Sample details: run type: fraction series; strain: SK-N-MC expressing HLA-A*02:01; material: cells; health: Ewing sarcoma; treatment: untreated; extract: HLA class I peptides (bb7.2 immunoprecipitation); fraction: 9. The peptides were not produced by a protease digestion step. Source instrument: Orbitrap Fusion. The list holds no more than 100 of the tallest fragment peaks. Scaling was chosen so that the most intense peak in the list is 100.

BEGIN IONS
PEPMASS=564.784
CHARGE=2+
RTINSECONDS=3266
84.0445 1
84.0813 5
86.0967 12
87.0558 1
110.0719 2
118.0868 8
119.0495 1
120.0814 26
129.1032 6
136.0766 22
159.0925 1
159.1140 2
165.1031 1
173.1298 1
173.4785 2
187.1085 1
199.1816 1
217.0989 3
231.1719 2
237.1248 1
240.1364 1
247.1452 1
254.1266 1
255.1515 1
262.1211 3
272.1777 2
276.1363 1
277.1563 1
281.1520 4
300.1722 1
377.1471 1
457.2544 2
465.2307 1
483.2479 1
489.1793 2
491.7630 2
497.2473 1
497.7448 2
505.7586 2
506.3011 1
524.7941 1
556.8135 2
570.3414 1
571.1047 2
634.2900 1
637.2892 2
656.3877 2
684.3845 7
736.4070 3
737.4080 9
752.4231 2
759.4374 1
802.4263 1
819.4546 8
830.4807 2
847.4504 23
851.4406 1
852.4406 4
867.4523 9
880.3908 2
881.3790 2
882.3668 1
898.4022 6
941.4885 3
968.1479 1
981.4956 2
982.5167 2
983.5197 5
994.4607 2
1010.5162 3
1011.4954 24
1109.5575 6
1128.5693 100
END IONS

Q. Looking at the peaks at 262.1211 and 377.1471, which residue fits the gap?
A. A residue mass of 115.0269, that of aspartate (D), matches the observed gap of 115.0260.

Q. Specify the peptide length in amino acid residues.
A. 9 residues long.

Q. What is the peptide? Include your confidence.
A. FNDEKTYLV
Confidence: secure, 99%
Next best: nothing close

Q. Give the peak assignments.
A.
mz,ion
118.0868,y1
231.1719,y2
752.4231,y6
867.4523,y7
981.4956,y8
262.1211,b2
377.1471,b3
634.2900,b5
898.4022,b7
1011.4954,b8
880.3908,b7-H2O
881.3790,b7-NH3
994.4607,b8-NH3
497.2473,b8-H2O^2
1128.5693,p
506.3011,int. KTYL
84.0445,imm(E-H2O)
84.0813,imm(K-NH3)
86.0967,imm(L/I)
87.0558,imm(N)
120.0814,imm(F)
136.0766,imm(Y)
Likely also present: SVNRLNYYV (2+, m/z 564.30): b2 187.1085, y2 281.1520, b4 457.2544, b5 570.3414, b6 684.3845, b7 847.4504, y7 941.4885, b8 1010.5162